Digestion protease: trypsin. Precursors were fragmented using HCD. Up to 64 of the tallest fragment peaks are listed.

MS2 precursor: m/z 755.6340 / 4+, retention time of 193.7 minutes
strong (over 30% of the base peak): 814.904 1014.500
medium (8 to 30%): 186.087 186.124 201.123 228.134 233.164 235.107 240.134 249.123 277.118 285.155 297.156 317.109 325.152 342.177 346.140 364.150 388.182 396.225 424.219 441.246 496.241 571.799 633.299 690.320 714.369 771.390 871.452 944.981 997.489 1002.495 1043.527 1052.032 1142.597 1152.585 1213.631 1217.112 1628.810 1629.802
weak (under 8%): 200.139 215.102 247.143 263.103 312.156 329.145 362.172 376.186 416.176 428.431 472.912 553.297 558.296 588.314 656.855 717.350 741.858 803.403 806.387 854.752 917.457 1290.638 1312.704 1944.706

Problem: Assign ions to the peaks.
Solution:
496.241 y4
633.299 y5
690.320 y6
803.403 y7
1014.500 y9
1142.597 y10
571.799 y10²⁺
1213.631 y11
1312.704 y12
656.855 y12²⁺
714.369 y13²⁺
771.390 y14²⁺
1628.810 y15
814.904 y15²⁺
871.452 y16²⁺
944.981 y17²⁺
1002.495 y18²⁺
228.134 b3
342.177 b4
441.246 b5
588.314 b6
717.350 b7
1052.032 b20²⁺
806.387 y15-NH3²⁺
325.152 b4-NH3
424.219 b5-NH3
1043.527 b20-NH3²⁺
200.139 a3
186.087 internal AN
201.123 internal SL
215.102 internal VD
235.107 internal DF-CO
247.143 internal VF
249.123 internal FE-CO
263.103 internal DF
277.118 internal FE
285.155 internal VAN
317.109 internal SND
329.145 internal NDV
346.140 internal FES-H2O
362.172 internal VDF
364.150 internal FES
376.186 internal VFE
416.176 internal SNDV
1629.802 y15 M+1

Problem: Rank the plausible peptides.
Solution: GVANVFESLVDFISNDVAKPNIGHGYEK (secure)

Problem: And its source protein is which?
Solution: ATP synthase subunit a 2 (atpB2, Q8KGE7), residues 144 to 171.

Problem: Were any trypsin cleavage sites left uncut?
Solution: None.